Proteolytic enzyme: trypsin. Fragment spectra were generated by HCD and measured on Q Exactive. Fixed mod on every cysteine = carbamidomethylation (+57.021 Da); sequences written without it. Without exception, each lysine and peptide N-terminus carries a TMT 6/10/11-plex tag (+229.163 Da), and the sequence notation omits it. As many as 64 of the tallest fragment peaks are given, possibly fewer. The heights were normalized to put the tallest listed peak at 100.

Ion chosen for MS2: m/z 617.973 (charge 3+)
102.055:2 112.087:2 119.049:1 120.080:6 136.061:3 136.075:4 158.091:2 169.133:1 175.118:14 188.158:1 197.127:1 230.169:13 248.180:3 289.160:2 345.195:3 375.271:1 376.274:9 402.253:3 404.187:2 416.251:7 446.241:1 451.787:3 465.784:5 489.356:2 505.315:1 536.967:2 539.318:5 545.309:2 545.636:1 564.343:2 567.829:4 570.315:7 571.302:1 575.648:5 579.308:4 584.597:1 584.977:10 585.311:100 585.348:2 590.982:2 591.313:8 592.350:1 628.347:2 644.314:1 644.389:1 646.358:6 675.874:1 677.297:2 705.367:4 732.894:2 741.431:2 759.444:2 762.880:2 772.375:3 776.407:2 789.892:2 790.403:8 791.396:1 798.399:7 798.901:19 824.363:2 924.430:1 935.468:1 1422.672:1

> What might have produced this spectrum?
DKEVFGFS(ph)NDR
Probability: 0.99

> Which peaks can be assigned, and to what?
precursor-H3PO4+++ (585.31); y1 (175.12); cleaved tag (230.17); b10-H3PO4++ (790.40); b3++ (416.25); immonium F (120.08); b4++ (465.78); b5++ (539.32); b6++ (567.83); y10-H3PO4++ (705.37); b1 (345.20); y7-H3PO4 (824.36); y6-H3PO4 (677.30); y3 (404.19); b9-H3PO4++ (732.89); immonium R-NH3 (112.09); immonium E (102.06); y1-NH3 (158.09); b8-H3PO4++ (675.87)